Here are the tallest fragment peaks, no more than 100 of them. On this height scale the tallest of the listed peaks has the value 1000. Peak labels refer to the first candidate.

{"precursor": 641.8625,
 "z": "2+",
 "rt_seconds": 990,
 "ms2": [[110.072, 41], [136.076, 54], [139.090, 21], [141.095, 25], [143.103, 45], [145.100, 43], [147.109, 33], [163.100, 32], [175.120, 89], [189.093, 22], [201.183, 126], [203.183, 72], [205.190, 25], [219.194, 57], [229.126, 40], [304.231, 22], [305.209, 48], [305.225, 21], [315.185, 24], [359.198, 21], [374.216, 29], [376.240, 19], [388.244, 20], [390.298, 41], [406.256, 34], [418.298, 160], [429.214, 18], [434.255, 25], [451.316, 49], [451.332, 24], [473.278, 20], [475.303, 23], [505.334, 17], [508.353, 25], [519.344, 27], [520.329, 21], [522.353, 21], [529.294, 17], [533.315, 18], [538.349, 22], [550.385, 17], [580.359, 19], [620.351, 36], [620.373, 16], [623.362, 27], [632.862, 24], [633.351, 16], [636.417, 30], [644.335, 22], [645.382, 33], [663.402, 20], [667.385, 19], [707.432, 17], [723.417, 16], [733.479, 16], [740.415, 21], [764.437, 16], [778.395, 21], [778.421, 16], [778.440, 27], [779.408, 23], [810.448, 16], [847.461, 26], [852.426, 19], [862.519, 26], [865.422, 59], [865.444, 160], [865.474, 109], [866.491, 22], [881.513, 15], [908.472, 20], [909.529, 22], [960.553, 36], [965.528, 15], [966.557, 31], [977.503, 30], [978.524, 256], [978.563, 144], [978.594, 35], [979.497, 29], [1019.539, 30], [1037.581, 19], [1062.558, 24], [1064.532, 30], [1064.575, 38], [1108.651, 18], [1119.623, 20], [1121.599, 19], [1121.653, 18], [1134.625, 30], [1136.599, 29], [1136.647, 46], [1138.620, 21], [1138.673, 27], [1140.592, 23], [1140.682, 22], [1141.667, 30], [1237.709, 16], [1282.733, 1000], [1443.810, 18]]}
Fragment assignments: 175.120 is y1 +R, 374.216 is y4 +GAA, 473.278 is y5 +V, 620.351 is y6 +F, 778.421 is y8 +GT, 865.444 is y9 +S, 418.298 is b1 +[iTRAQ8plex]-L, 505.334 is b2 +S, 663.402 is b4 +GT, 909.529 is b6 +FV, 966.557 is b7 +G, 1037.581 is b8 +A, 1108.651 is b9 +A, 229.126 is y2-NH3, 645.382 is b4-H2O, 390.298 is a1, 632.862 is parent-H2O^2, 633.351 is parent-NH3^2
Matches:
#1 [iTRAQ8plex]-LSGTFVGAAR | confident
Modified residues: an iTRAQ 8-plex tag on the N-terminus
Share of listed intensity explained: 18%
Neutral mass: 1281.710 Da

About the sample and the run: The sample was obtained from Arachis hypogaea. Sample conditions: run type: fraction series; material: shell; extract: high-pH reversed-phase peptide fraction; itraq channels: mixed treatment conditions. Digestion enzyme: trypsin. Acquisition instrument: TripleTOF 5600.